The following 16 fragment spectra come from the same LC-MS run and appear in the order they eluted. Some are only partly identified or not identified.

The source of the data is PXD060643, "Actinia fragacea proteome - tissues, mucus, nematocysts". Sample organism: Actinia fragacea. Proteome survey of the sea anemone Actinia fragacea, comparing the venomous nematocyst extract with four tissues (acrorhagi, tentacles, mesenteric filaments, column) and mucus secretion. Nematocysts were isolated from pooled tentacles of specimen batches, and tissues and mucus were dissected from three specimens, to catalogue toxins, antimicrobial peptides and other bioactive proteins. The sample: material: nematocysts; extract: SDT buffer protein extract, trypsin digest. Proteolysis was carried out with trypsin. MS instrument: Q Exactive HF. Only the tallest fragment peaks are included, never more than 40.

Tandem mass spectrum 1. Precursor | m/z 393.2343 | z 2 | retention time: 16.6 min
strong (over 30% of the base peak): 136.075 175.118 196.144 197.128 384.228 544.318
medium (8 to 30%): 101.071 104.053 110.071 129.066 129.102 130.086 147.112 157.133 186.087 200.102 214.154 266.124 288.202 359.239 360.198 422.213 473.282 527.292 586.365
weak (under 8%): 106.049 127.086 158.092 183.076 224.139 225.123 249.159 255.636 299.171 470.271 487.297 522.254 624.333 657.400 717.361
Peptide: QIGQALR
Probability correct: 99%
Other possibilities: none
Error: -1.9 ppm
Explained intensity: 51%
Backbone bonds with an ion: 6 of 6
Fragment ions: 175.118 = y(1) | 288.202 = y(2) | 359.239 = y(3) | 487.297 = y(4) | 544.318 = y(5) | 657.400 = y(6) | 299.171 = b(3) | 158.092 = y(1)-NH3 | 470.271 = y(4)-NH3 | 527.292 = y(5)-NH3 | 224.139 = b(2)-H2O | 225.123 = b(2)-NH3 | 101.071 = a(1) | 214.154 = a(2) | 384.228 = p-H2O^2+ | 186.087 = int. GQ | 200.102 = int. QA

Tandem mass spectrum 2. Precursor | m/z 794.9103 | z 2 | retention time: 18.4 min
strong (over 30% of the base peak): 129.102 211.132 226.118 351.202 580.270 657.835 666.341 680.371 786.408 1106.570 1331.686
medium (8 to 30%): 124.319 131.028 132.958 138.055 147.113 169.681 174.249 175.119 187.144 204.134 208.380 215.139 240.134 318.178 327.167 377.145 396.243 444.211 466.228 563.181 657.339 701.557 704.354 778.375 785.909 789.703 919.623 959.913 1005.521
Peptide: EKPQTSTITGEVNGK
Probability correct: 95%
Other possibilities: none
Error: -2.7 ppm
Explained intensity: 58%
Backbone bonds with an ion: 7 of 14
Fragment ions: 147.113 = y(1) | 204.134 = y(2) | 318.178 = y(3) | 704.354 = y(7) | 1005.521 = y(10) | 1106.570 = y(11) | 1331.686 = y(13) | 666.341 = y(13)^2+ | 129.102 = y(1)-H2O | 657.339 = y(13)-H2O^2+ | 657.835 = y(13)-NH3^2+ | 240.134 = b(2)-H2O | 466.228 = b(4)-NH3 | 785.909 = p-H2O^2+ | 786.408 = p-NH3^2+ | 187.144 = int. TI-CO | 215.139 = int. TI | 226.118 = int. PQ | 327.167 = int. PQT

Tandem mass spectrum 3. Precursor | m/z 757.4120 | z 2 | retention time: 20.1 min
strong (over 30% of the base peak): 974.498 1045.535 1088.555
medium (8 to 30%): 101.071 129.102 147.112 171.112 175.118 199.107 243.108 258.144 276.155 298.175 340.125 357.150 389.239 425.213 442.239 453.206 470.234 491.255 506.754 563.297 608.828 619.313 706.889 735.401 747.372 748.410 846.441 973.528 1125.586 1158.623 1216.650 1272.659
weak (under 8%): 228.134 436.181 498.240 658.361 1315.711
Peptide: no confident match

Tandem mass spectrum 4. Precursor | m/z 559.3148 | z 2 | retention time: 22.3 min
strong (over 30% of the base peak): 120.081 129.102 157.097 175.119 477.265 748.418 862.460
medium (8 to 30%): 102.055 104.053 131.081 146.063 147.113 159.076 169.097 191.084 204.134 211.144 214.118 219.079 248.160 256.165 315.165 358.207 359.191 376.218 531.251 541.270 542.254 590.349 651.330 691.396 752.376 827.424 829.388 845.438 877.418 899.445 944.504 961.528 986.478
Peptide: unidentified

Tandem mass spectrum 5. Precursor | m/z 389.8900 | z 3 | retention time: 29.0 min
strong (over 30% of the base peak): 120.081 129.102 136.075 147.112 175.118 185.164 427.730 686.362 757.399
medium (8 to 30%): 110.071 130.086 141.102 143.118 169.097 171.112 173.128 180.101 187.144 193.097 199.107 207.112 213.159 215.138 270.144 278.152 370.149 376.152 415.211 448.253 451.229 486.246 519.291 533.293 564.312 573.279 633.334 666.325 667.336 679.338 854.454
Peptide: no peptide assigned

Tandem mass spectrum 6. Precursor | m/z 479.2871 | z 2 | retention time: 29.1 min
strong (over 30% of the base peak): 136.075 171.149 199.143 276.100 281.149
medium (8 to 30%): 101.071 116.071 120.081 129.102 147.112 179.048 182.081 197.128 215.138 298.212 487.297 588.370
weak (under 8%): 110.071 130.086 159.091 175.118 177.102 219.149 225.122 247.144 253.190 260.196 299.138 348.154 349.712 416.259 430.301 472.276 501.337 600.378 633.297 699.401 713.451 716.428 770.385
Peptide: no peptide assigned

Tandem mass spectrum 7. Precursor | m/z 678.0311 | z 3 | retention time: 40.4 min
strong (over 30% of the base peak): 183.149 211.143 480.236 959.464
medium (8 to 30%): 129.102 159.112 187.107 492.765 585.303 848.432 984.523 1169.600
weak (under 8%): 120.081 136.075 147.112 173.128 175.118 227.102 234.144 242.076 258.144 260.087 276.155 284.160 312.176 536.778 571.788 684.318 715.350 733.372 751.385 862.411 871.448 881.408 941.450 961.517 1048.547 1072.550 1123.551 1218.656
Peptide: no reliable match

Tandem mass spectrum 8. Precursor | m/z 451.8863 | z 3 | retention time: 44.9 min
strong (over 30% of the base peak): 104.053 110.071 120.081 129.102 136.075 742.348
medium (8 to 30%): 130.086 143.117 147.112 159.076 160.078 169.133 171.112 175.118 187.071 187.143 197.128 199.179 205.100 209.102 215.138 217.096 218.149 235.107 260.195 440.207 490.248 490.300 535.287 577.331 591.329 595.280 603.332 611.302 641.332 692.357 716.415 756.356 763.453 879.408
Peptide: no reliable match

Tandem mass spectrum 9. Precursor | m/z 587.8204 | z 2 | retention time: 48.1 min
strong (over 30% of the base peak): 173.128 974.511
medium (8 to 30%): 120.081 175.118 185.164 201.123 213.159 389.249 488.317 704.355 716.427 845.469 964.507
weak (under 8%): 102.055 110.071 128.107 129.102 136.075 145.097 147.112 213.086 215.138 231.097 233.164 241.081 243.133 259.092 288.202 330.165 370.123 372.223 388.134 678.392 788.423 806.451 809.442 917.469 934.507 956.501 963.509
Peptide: SIEEEVVTLR
Probability correct: 99%
Other possibilities: none
Error: +1.8 ppm
Explained intensity: 74%
Backbone bonds with an ion: 7 of 9
Fragment ions: 175.118 = y(1) | 288.202 = y(2) | 389.249 = y(3) | 488.317 = y(4) | 716.427 = y(6) | 845.469 = y(7) | 974.511 = y(8) | 201.123 = b(2) | 330.165 = b(3) | 372.223 = y(3)-NH3 | 956.501 = y(8)-H2O | 173.128 = a(2) | 215.138 = int. TL | 231.097 = int. EE-CO | 241.081 = int. EE-H2O | 243.133 = int. IE | 259.092 = int. EE | 370.123 = int. EEE-H2O | 388.134 = int. EEE | 102.055 = imm(E)

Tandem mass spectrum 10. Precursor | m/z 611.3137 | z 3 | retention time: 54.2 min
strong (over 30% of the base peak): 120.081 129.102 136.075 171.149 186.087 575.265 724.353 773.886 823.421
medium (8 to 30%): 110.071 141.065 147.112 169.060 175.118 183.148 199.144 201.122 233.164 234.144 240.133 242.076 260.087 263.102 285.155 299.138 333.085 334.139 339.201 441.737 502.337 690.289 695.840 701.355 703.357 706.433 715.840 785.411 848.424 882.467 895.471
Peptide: not identified

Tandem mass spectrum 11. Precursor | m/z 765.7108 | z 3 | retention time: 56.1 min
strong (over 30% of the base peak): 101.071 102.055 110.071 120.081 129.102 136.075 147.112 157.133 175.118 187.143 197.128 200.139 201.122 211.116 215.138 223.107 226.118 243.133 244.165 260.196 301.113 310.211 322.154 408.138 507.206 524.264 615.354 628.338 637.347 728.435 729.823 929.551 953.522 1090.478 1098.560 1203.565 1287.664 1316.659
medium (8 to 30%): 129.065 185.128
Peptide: no reliable match

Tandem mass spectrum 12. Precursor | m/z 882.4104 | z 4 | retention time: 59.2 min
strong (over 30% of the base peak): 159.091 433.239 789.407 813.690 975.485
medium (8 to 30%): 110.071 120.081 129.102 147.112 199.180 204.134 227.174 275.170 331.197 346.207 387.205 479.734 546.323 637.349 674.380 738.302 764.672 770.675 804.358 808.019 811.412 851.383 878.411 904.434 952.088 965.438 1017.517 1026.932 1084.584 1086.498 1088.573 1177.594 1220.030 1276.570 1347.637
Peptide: no reliable match

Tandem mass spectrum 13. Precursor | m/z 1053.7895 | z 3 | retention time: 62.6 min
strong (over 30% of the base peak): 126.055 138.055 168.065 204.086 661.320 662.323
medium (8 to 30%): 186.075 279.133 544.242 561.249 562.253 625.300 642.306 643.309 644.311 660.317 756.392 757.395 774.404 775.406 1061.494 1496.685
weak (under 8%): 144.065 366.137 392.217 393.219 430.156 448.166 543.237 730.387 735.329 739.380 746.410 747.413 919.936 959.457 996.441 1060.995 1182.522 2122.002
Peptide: none found

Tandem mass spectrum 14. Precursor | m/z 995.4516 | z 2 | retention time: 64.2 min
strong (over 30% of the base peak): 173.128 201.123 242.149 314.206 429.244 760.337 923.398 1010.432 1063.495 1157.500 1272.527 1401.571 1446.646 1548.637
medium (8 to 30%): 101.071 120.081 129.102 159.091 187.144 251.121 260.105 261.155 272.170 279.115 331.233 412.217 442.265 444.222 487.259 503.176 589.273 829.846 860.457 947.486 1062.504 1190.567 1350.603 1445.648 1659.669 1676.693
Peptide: no peptide assigned

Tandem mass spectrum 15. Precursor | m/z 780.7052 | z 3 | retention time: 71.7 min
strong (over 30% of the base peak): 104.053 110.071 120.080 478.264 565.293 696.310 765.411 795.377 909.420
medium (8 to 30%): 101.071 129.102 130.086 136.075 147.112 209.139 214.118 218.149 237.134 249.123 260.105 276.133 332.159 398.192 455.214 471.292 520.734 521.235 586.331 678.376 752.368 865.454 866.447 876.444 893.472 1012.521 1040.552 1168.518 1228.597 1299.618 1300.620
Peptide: unknown

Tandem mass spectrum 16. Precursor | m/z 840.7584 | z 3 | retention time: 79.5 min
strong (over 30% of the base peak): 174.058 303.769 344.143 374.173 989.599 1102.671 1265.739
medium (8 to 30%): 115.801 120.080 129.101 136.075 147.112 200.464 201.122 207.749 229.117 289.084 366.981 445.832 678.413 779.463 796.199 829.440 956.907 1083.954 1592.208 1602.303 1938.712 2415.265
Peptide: not identified